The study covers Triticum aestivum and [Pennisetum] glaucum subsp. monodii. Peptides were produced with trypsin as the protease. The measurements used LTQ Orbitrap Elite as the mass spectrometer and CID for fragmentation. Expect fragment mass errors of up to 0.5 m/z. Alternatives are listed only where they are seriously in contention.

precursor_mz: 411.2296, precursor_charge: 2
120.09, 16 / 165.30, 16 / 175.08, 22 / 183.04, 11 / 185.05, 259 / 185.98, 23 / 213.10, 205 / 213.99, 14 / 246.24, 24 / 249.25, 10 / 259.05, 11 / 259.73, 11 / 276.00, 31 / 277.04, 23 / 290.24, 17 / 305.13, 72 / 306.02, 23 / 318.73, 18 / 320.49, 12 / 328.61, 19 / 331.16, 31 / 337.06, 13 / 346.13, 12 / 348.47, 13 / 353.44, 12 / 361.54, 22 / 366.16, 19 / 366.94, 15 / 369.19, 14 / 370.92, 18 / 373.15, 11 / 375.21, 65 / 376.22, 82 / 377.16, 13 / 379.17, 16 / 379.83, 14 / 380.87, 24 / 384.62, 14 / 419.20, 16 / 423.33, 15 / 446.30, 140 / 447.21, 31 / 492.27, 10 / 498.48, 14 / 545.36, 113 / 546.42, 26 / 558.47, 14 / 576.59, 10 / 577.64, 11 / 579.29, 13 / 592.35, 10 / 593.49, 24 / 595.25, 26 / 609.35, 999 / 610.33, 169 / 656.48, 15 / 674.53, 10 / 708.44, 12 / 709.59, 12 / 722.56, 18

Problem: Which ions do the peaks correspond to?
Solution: {"609.35": "y5", "185.05": "a2", "213.10": "b2", "610.33": "y5+i", "446.30": "y4", "376.22": "b3", "305.13": "y5(2+)", "375.21": "y3", "246.24": "y2", "175.08": "y1", "377.16": "b3+i"}

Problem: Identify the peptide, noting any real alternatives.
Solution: VLYAEAR (almost certain)